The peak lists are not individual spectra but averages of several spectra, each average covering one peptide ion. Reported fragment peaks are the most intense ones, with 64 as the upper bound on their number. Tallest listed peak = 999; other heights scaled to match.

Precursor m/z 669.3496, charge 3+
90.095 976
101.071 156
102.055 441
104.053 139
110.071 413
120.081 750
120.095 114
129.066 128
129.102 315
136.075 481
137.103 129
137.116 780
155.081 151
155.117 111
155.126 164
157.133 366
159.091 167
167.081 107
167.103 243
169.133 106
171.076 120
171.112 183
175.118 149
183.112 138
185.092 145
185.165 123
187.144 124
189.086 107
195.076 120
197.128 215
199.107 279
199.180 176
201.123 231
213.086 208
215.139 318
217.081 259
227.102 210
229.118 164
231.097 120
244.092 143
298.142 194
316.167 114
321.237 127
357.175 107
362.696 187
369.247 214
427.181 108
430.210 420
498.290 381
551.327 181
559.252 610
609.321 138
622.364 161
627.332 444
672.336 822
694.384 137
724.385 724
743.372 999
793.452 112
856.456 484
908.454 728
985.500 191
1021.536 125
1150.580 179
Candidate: K(+8)ALTEANGDIELAIENMR(+10)
Match probability: 99%
Alternatives: none close
PTMs: a heavy SILAC label on K1 and a heavy SILAC label on R18
Chemical formula: C71[13C]12H142N18[15N]6O30S
Monoisotopic mass: 2005.0269 Da
Backbone bonds with an ion: 11 of 17
Order not fixed by the main ion series: K1-L3, T4-E5, N7-D9, M17-R18
Ions assigned:
y6 743.372
y5 672.336
b9 908.454
y4 559.252
y7 856.456
imm. E 102.055
y3 430.210
y8 985.500
b5 551.327
b11 1150.580
b6 622.364
imm. M 104.053
b3 321.237
b10 1021.536
y2 316.167
internal IEN 357.175

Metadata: The sample under study is from Escherichia coli. The method of fragmentation was HCD.